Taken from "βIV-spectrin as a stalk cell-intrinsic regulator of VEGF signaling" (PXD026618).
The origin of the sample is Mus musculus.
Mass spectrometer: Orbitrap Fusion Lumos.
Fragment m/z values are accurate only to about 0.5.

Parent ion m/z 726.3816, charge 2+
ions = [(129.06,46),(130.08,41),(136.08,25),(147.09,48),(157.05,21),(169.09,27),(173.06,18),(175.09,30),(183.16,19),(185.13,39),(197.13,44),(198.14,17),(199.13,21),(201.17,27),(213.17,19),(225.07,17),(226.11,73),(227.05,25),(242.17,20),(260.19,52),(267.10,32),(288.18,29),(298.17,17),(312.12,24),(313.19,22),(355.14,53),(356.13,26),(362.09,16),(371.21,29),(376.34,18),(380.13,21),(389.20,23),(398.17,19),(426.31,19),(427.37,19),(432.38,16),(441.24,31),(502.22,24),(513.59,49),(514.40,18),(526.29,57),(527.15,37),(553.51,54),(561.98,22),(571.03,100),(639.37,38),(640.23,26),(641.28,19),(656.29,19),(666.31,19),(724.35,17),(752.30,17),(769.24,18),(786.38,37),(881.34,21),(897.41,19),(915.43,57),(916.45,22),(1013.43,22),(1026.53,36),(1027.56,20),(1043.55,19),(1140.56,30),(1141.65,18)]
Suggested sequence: [Gln->pyro-Glu]-QISPQEFLHELK
Match probability: 99%
Mods: cyclisation to pyroglutamate on the N-terminus; Formula: C67H102N16O20; Precursor mass error: +2.1 ppm; Intensity explained: 37%; Cleavages seen: 10 of 11; Residues the ladder does not order: Q1-I2
Peak labels:
- 147.09: y1
- 260.19: y2
- 389.20: y3
- 526.29: y4
- 639.37: y5
- 786.38: y6
- 915.43: y7
- 1043.55: y8
- 1140.56: y9
- 571.03: y9^2
- 225.07: b2
- 312.12: b3
- 666.31: b6
- 129.06: y1-18
- 242.17: y2-18
- 371.21: y3-18
- 197.13: a2
- 916.45: y7 iso1
- 1141.65: y9 iso1